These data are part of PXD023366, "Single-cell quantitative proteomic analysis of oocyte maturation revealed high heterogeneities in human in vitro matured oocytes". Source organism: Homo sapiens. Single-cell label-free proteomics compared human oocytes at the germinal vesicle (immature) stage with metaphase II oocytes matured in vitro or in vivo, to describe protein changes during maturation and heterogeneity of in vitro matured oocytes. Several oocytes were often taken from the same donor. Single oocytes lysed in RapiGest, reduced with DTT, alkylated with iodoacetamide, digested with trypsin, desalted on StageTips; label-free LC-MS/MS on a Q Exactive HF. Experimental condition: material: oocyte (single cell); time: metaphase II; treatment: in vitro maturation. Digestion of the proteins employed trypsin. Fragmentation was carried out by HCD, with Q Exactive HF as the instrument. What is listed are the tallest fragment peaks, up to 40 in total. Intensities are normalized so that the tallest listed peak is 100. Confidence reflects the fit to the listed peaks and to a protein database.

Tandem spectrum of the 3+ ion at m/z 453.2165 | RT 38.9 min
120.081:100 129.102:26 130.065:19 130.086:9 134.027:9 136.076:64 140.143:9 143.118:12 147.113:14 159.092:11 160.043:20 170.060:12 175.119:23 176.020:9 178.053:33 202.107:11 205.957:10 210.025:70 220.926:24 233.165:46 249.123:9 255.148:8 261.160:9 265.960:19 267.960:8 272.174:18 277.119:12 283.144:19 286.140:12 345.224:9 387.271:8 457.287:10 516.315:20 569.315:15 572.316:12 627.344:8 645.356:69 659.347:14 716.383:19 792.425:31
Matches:
1. YFEAMFSHGLR 90%
Modifications: none; Elemental formula: C63H88N16O16S; Calculated mass: 1356.6285 Da; Precursor error: -0.6 ppm; Matched intensity: 29%; Protein: Kelch-like protein 25 (KLHL25, Q9H0H3); Protein positions: 70-80; Species: Homo sapiens; Measured neutral mass: 1356.628 Da; Residues the ladder does not order: Y1-M5, S7-H8, G9-L10
What each peak is: 120.081: immonium F; 136.076: immonium Y; 175.119: y(1); 283.144: a(2); 345.224: y(3); 569.315: y(5); 716.383: y(6)